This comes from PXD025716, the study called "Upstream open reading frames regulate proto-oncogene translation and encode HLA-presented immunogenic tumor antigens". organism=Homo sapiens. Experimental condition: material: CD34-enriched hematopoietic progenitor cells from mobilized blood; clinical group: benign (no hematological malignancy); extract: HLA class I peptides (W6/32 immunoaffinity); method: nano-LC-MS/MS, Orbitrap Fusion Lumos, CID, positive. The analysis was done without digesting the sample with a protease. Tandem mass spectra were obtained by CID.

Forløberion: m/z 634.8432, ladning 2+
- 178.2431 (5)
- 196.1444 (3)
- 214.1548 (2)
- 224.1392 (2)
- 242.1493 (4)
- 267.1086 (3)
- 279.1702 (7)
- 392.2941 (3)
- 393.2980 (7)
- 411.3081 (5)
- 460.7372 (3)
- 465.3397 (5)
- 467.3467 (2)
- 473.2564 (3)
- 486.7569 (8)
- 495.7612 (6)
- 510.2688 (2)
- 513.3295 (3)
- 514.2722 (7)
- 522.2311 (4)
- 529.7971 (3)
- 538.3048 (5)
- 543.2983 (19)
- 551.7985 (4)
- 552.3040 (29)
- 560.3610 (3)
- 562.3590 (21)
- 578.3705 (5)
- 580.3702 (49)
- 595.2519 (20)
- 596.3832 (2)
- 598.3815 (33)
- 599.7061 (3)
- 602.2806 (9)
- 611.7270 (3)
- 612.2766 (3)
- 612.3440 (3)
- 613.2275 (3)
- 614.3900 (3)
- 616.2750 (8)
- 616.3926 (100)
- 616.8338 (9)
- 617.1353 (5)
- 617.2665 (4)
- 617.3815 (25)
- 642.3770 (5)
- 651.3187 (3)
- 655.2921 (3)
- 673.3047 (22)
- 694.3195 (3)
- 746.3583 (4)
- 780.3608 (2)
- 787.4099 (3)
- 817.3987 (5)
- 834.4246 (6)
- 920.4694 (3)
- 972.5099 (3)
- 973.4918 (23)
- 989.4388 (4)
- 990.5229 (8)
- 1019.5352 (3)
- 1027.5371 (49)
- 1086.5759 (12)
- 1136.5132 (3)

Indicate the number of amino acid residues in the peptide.
A total of 11 residues.

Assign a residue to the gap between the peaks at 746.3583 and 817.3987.
The residue matching the gap of 71.0404 is alanine (A), residue mass 71.0371.

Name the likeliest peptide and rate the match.
- QLPLAHSGWLF - 0.99

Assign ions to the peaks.
214.1548: a2
224.1392: b2-18
242.1493: b2
279.1702: y2
486.7569: b9-18^2
495.7612: b9^2
514.2722: y9^2
543.2983: b10-18^2
552.3040: b10^2
642.3770: b6-18
746.3583: y6
787.4099: b8-17
817.3987: y7
972.5099: b9-18
973.4918: b9-17
990.5229: b9
1027.5371: y9
1086.5759: b10-17

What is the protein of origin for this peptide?
DNA-directed RNA polymerase III subunit RPC4 (POLR3D, P05423), residues 179 to 189.

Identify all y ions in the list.
y2, y6, y7 and y9.

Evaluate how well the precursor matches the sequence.
Calculated m/z: 634.8429; error: +0.4 ppm.